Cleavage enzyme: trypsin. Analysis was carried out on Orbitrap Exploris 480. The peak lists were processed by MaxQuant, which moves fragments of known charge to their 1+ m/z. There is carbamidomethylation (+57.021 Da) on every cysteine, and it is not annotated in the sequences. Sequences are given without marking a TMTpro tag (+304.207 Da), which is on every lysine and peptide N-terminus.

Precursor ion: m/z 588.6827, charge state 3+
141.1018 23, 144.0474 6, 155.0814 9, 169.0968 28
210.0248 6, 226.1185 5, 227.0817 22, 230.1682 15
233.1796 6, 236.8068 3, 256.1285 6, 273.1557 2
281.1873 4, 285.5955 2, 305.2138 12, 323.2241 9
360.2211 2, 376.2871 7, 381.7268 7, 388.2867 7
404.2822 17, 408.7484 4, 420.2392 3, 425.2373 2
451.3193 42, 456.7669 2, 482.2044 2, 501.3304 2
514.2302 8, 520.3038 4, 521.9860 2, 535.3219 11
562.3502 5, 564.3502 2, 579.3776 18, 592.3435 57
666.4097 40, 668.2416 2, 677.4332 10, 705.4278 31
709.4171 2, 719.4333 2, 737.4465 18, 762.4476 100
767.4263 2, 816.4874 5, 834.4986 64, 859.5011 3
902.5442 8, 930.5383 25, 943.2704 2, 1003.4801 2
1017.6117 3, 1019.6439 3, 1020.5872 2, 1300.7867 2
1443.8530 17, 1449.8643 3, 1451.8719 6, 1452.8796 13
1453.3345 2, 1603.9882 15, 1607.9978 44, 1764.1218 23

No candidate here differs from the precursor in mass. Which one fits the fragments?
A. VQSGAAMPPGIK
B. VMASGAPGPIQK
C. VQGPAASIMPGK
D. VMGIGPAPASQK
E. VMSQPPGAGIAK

The answer is VMGIGPAPASQK, option D. Per candidate, the matched b and y ions number 3 for A, 4 for B, 2 for C, 12 for D and 3 for E.

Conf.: secure
Marked peaks: {"141.1018": "internal PA-CO", "155.0814": "internal GP", "169.0968": "internal PA", "226.1185": "internal GPA", "256.1285": "internal PAS", "305.2138": "whole tag", "360.2211": "y4-H2O^2", "376.2871": "a1", "404.2822": "b1", "408.7484": "y5-H2O^2", "451.3193": "y1", "535.3219": "b2", "562.3502": "y2-NH3", "564.3502": "a3", "579.3776": "y2", "592.3435": "b3", "666.4097": "y3", "677.4332": "a4", "705.4278": "b4", "719.4333": "y4-H2O", "737.4465": "y4", "762.4476": "b5", "816.4874": "y5-H2O", "834.4986": "y5", "859.5011": "b6", "902.5442": "a7", "930.5383": "b7"}